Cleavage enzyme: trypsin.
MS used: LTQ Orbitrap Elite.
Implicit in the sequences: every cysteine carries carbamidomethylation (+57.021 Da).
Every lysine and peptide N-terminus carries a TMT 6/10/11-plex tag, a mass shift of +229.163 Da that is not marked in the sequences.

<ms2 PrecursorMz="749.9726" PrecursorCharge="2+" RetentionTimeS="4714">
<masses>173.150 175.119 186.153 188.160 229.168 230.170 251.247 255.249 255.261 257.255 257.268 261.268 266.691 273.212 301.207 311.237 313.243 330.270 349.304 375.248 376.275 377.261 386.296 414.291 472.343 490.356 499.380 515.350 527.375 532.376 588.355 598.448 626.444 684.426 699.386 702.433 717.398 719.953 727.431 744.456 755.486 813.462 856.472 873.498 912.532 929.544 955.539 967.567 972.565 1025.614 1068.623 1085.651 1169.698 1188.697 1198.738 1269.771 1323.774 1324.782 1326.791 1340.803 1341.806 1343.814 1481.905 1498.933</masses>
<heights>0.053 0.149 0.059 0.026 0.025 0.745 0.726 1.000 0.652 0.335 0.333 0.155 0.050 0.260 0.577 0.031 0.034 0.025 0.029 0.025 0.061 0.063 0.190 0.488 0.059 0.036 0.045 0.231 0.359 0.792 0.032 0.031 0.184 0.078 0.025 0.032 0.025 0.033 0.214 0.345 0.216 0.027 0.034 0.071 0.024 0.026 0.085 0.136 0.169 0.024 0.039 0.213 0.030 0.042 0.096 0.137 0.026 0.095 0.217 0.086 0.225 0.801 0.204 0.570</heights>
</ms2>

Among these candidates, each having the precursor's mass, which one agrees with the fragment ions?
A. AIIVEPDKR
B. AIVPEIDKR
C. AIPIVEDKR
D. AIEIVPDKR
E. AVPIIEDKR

A, namely AIIVEPDKR.

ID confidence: very high
Labelled peaks:
175.119	y1
532.376	y2
744.456	y4
873.498	y5
972.565	y6
1085.651	y7
1198.738	y8
301.207	b1
414.291	b2
527.375	b3
626.444	b4
755.486	b5
967.567	b7
515.350	y2-NH3
727.431	y4-NH3
856.472	y5-NH3
955.539	y6-NH3
1068.623	y7-NH3
273.212	a1
386.296	a2
499.380	a3
598.448	a4
1498.933	prec
699.386	int(EPDK)
230.170	tag ion